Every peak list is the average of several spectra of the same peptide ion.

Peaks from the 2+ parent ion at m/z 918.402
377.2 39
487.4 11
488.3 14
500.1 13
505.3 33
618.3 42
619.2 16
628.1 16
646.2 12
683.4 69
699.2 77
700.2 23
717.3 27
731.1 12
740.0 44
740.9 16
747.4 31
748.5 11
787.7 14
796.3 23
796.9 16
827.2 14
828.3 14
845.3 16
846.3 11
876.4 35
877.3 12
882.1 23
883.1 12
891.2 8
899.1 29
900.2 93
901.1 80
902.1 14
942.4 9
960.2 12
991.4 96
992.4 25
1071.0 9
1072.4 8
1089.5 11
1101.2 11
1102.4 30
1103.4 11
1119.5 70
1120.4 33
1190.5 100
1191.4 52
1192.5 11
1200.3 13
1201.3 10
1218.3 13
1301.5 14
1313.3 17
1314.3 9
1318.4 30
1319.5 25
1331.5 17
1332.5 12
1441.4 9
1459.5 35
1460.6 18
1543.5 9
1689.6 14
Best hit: EDLC[+57.0215]QAQDEELQTEK
Probability: 99%
Mods: carbamidomethylation on C4
Calculated mass: 1834.7891 Da
Bonds covered: 12 of 14
Order not shown by the fragments: E1-D2, T13-E14
Ion assignments:
1190.5 → y10
991.4 → y8
699.2 → b6-H2O
1119.5 → y9
1191.4 → y10 isotope
740.0 → y12++
618.3 → y5
377.2 → y3
876.4 → y7
1459.5 → b12
505.3 → y4
1120.4 → y9 isotope
747.4 → y6
1318.4 → y11
717.3 → b6
992.4 → y8 isotope
1319.5 → y11 isotope
796.3 → y13++
1331.5 → b11
845.3 → b7
619.2 → y5 isotope
488.3 → y4-NH3
1689.6 → b14
1218.3 → b10
500.1 → b4-H2O
877.3 → y7 isotope
1332.5 → b11 isotope
960.2 → b8
646.2 → b5
748.5 → y6 isotope
846.3 → b7 isotope
1089.5 → b9
1543.5 → b13-NH3
942.4 → b8-H2O
1072.4 → b9-NH3

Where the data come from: The sample is from Rattus norvegicus. Fragmentation by CID. MS2 resolution: low (0.5 m/z tolerance).